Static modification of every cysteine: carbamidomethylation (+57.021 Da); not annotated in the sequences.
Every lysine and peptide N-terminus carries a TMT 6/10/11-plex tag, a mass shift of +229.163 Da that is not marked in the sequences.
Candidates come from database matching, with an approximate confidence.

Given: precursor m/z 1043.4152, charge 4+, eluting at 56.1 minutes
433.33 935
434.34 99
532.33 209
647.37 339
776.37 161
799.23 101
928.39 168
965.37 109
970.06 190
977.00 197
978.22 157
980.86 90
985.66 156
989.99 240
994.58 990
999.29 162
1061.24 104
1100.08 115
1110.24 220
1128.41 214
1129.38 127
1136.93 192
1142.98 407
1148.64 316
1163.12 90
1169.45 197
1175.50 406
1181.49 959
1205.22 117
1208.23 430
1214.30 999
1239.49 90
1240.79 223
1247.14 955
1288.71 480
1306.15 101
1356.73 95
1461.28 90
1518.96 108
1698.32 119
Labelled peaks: 433.33 y2 +GK, 532.33 y3 +V, 647.37 y4 +D, 776.37 y5 +E, 977.00 y13++, 1214.30 y17++, 928.39 b6, 1128.41 b8 +AE, 980.86 b14++, 1110.24 b16++ +EE, 1288.71 b17++ +K, 1461.28 b20++ +DDD, 1518.96 b21++ +D, 1698.32 b24++ +DDE, 1205.22 y17-H2O++, 1061.24 b16-H3PO4++, 1239.49 b17-H3PO4++, 434.34 y2 isotope, 1129.38 b8 isotope
Candidate peptides:
- ALEQQEAES[Phospho]DS[Phospho]S[Phospho]DTEEKDDDDDDEEDVGK 0.45
- ALEQQEAES[Phospho]DSS[Phospho]DT[Phospho]EEKDDDDDDEEDVGK 0.15
- ALEQQEAES[Phospho]DS[Phospho]SDT[Phospho]EEKDDDDDDEEDVGK 0.15
- ALEQQEAESDS[Phospho]S[Phospho]DT[Phospho]EEKDDDDDDEEDVGK 0.10
- none of these 0.15
Protein: Protein MAK16 homolog (MAK16, Q9BXY0)
Location: 189-217
Species: Homo sapiens
Observed mass: 4169.632 Da

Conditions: Sample from Homo sapiens. Experimental condition: strain: HEK293T; material: cells; extract: phosphopeptide enrichment (Fe-NTA); fraction: 1. The protease used was trypsin. Run on Orbitrap Fusion Lumos, fragmented with CID. MS2 resolution: low (0.5 m/z tolerance).